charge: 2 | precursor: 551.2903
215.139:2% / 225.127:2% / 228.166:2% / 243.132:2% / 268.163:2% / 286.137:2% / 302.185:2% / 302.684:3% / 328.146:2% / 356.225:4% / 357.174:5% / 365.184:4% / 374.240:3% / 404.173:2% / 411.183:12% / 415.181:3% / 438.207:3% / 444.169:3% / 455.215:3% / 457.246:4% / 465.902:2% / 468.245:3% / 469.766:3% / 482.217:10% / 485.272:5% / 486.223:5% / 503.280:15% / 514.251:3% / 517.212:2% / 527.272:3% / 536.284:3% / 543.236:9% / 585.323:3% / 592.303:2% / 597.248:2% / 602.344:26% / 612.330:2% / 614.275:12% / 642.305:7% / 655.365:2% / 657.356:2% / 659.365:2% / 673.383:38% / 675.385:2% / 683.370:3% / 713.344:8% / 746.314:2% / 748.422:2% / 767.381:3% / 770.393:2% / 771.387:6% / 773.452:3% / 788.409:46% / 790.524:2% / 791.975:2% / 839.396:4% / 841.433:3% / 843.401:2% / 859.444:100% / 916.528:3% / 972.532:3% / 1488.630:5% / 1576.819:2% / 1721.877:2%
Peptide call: EIADAVEQVK
How sure: 99%
Other contenders: nothing close
Modifications: none
Precursor error: -4.8 ppm
Explained intensity: 68%
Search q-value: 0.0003
Measured neutral mass: 1100.566 Da
Peak identities:
215.139:2% a2+ / 225.127:2% unassigned / 228.166:2% unassigned / 243.132:2% b2+ / 268.163:2% unassigned / 286.137:2% internal DAV / 302.185:2% unassigned / 302.684:3% unassigned / 328.146:2% unassigned / 356.225:4% y3-H2O+ / 357.174:5% internal VEQ / 365.184:4% unassigned / 374.240:3% y3+ / 404.173:2% unassigned / 411.183:12% b4-H2O+ / 415.181:3% internal DAVE / 438.207:3% unassigned / 444.169:3% unassigned / 455.215:3% unassigned / 457.246:4% unassigned / 465.902:2% unassigned / 468.245:3% unassigned / 469.766:3% unassigned / 482.217:10% b5-H2O+ / 485.272:5% y4-H2O+ / 486.223:5% unassigned / 503.280:15% y4+ / 514.251:3% unassigned / 517.212:2% unassigned / 527.272:3% unassigned / 536.284:3% unassigned / 543.236:9% unassigned / 585.323:3% y5-NH3+ / 592.303:2% unassigned / 597.248:2% unassigned / 602.344:26% y5+ / 612.330:2% unassigned / 614.275:12% unassigned / 642.305:7% unassigned / 655.365:2% y6-H2O+ / 657.356:2% unassigned / 659.365:2% unassigned / 673.383:38% y6+ / 675.385:2% unassigned / 683.370:3% unassigned / 713.344:8% unassigned / 746.314:2% unassigned / 748.422:2% unassigned / 767.381:3% unassigned / 770.393:2% y7-H2O+ / 771.387:6% y7-NH3+ / 773.452:3% unassigned / 788.409:46% y7+ / 790.524:2% unassigned / 791.975:2% unassigned / 839.396:4% unassigned / 841.433:3% y8-H2O+ / 843.401:2% unassigned / 859.444:100% y8+ / 916.528:3% unassigned / 972.532:3% y9+ / 1488.630:5% unassigned / 1576.819:2% unassigned / 1721.877:2% unassigned

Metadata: enzyme=trypsin. Acquired on timsTOF Pro.